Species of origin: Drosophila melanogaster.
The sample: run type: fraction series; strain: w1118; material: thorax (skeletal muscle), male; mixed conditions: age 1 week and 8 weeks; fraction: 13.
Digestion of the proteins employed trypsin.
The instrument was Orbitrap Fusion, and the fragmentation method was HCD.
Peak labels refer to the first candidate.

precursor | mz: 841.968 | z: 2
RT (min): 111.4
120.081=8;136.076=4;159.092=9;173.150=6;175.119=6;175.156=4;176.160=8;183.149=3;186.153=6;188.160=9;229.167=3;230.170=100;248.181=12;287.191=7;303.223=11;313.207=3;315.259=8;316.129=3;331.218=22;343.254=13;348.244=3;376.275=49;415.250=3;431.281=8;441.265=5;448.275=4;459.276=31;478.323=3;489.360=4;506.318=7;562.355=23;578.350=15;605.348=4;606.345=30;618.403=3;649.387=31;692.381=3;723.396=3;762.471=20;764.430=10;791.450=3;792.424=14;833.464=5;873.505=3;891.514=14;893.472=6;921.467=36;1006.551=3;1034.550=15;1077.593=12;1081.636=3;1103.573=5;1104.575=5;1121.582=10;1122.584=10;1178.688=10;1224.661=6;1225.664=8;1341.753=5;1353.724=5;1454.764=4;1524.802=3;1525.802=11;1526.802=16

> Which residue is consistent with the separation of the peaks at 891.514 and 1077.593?
The separation is 186.079, consistent with tryptophan (W) at residue mass 186.079.

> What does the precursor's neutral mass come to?
1681.921 Da, calculated as (m/z − 1.00728) × 2.

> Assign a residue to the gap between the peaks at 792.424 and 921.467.
The interval measures 129.043 and matches glutamate (E), residue mass 129.043.

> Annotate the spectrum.
y1 376.275, y2 562.355, y3 649.387, y4 762.471, y5 891.514, y6 1077.593, y7 1224.661, b1 331.218, b2 459.276, b3 606.345, b4 792.424, b5 921.467, b6 1034.550, b7 1121.582, y5-H2O 873.505, b2-H2O 441.265, b7-H2O 1103.573, a1 303.223, a2 431.281, a3 578.350, a4 764.430, a5 893.472, a6 1006.551, parent-NH3²⁺ 833.464, internal WE 316.129, immonium F 120.081, immonium W 159.092, cleaved tag 230.170, b7-H2O 13C 1104.575, b7 13C 1122.584, y7 13C 1225.664

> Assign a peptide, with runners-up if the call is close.
[+229.1629]-TQFWELSWK[+229.1629] [high]
Probable second peptide in the scan: [+229.1629]-LFDSVAGSDEEVDWQELK[+229.1629] (3+), giving y2 489.360, b3 605.348, y3 618.403, b4 692.381, b5 791.450